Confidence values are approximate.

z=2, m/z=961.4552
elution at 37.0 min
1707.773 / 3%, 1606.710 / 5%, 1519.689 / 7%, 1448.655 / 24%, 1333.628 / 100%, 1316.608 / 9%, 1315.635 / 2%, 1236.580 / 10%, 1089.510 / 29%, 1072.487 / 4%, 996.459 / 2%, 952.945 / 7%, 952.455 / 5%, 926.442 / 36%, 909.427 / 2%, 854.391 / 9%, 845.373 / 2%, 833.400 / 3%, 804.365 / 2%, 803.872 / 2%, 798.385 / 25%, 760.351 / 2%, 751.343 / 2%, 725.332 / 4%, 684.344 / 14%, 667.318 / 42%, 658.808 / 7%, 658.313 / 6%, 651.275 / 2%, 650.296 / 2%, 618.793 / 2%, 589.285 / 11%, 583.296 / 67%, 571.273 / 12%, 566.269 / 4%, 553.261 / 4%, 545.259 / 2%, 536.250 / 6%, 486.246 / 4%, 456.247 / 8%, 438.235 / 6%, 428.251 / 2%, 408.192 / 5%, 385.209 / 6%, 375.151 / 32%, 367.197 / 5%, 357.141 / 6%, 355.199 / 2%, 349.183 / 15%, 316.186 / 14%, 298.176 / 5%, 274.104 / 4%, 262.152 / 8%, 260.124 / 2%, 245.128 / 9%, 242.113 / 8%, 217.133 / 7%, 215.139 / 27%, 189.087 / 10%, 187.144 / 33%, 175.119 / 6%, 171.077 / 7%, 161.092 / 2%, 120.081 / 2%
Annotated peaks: imm. F = 120.08, internal TS-CO = 161.09, internal TS-H2O = 171.08, y1+ = 175.12, a2+ = 187.14, internal TS = 189.09, b2+ = 215.14, internal TSA-H2O = 242.11, y2-NH3+ = 245.13, internal TSA = 260.12, y2+ = 262.15, internal SAD = 274.10, b3-H2O+ = 298.18, b3+ = 316.19, y3+ = 349.18, internal TSAD = 375.15, b4-H2O+ = 385.21, internal PFY = 408.19, b5-H2O+ = 456.25, y4+ = 486.25, y9-H2O++ = 536.25, y9++ = 545.26, y5-NH3+ = 566.27, b6-H2O+ = 571.27, y5+ = 583.30, b6+ = 589.29, y10++ = 618.79, internal PFYQN = 650.30, y11-H2O++ = 658.31, y11-NH3++ = 658.81, y11++ = 667.32, y6+ = 684.34, y13-H2O++ = 751.34, y13++ = 760.35, y7+ = 798.39, y14++ = 803.87, b8+ = 833.40, y15++ = 854.39, y8-NH3+ = 909.43, y8+ = 926.44, prec-H2O++ = 952.46, prec-NH3++ = 952.95, b9+ = 996.46, y9-NH3+ = 1072.49, y9+ = 1089.51, y10+ = 1236.58, y11-NH3+ = 1316.61, y11+ = 1333.63, y12+ = 1448.66, y13+ = 1519.69, y14+ = 1606.71, y15+ = 1707.77
ID: TLTSADPFYQNTPHSSR (99%)
PTMs: none
Calculated mass: 1920.8966 Da
Precursor mass error: -0.4 ppm
Share of listed intensity explained: 94%
Protein: Stabilizer of axonemal microtubules 4 (SAXO4, Q7Z5V6)
Observed mass: 1920.896 Da
Residues the ladder does not order: T1-L2

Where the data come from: The sample originates from Homo sapiens. The proteins underwent trypsin digestion. Fragmentation type: HCD.